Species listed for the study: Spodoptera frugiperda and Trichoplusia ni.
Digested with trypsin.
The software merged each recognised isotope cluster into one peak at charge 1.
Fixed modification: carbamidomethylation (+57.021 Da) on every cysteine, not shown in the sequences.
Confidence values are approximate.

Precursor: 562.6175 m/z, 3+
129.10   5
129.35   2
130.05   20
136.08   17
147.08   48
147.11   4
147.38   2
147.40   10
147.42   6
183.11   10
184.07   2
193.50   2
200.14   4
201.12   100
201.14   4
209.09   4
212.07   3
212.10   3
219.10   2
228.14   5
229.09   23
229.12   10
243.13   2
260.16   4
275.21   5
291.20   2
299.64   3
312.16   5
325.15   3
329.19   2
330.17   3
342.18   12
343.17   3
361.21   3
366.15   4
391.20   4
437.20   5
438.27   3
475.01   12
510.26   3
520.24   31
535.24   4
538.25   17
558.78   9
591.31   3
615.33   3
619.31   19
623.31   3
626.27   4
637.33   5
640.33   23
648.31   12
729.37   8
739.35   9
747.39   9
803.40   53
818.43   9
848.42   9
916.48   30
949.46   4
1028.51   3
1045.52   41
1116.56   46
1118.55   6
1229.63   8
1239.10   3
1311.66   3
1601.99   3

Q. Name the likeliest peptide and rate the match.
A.
- DLNNLAEIYSDYKK - near certain, 99%

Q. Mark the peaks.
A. 129.10 y1-H2O, 136.08 Y immonium, 147.11 y1, 200.14 int. LN-CO, 201.12 a2, 228.14 int. LN, 229.09 int. NN, 229.12 b2, 275.21 y2, 312.16 y5-NH3^2, 325.15 b3-H2O, 342.18 int. LNN, 343.17 b3, 438.27 y3, 558.78 y9^2, 615.33 y10^2, 623.31 b6-H2O, 640.33 y5, 729.37 y12^2, 803.40 y6, 916.48 y7, 1028.51 b9-H2O, 1045.52 y8, 1116.56 y9, 1229.63 y10

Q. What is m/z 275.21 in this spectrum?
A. The signal at m/z 275.21 is annotated y2: the last 2 residues (KK), charge 1+.

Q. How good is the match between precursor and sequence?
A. m/z calculated: 562.6175. Resulting error: -0.1 ppm.